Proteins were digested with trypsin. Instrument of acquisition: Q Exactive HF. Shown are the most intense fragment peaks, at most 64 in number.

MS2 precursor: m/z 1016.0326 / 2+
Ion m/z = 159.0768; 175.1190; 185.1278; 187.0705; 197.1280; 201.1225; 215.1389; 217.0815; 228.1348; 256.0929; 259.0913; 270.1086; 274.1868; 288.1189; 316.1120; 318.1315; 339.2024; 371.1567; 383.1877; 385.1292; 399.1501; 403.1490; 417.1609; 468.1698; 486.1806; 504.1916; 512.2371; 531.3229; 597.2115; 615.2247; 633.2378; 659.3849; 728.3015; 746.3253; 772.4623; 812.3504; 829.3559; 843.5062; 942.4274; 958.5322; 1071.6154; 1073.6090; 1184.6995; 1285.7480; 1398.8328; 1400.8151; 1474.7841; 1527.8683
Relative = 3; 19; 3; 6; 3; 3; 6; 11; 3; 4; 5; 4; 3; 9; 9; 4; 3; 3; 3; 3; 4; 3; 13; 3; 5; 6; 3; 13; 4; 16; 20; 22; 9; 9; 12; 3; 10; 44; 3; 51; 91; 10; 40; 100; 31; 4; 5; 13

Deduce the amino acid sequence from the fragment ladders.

Taking the precursor at m/z 1016.0326 with its charge of 2+, we get a neutral mass of 2030.051 Da.

Here is the y series, read from the C-terminus and starting from water plus a proton (19.018):
y1 175.1190: +156.1012 = R
y2 274.1868: +99.0678 = V
y ion 531.3229: +257.1361 = possibly A + W, or E + K, or R + T
y ion 659.3849: +128.0620 = Q
y ion 772.4623: +113.0774 = L/I
y ion 843.5062: +71.0439 = A
y ion 958.5322: +115.0260 = D
y ion 1071.6154: +113.0832 = L/I
y ion 1184.6995: +113.0841 = L/I
y ion 1285.7480: +101.0485 = T
y ion 1398.8328: +113.0848 = L/I
y ion 1527.8683: +129.0355 = E
MH+ - last y ion: 503.19 = a gap, left open

b series read N-terminus first; origin at a proton (1.007):
b2 217.0815: +216.0742 = possibly D + T, or E + S
b3 318.1315: +101.0500 = T
b ion 504.1916: +186.0601 = possibly W, or A + D, or E + G
b ion 633.2378: +129.0462 = E
b ion 746.3253: +113.0875 = L/I

Sequence with mass gaps: (216.0742 Da)T(186.0601 Da)ELTLLDALQ(257.1361 Da)VR. Leu and Ile weigh the same, so both are written L.

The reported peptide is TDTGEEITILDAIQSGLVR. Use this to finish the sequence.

Gap 216.0742 -> TD (216.075)
Gap 186.0601 -> GE (186.064)
Gap 257.1361 -> SGL (257.138)
Calculated mass 2030.053 Da; observed 2030.051 Da.

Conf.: 0.99
Fragment assignments:
mz,ion
1285.75,y12
1071.62,y10
958.53,y9
843.51,y8
1184.70,y11
1398.83,y13
659.38,y6
633.24,b6
175.12,y1
615.22,b6-H2O
1527.87,y14
417.16,internal TGEE
531.32,y5
772.46,y7
217.08,b2
829.36,b8-H2O
728.30,b7-H2O
746.33,b7
288.12,internal TGE
316.11,internal GEE
187.07,internal GE
504.19,b5
215.14,internal IT
259.09,internal EE
486.18,b5-H2O
318.13,b3
270.11,internal TGE-H2O
403.15,internal DTGE
197.13,internal IT-H2O
159.08,internal TG
274.19,y2
185.13,internal AI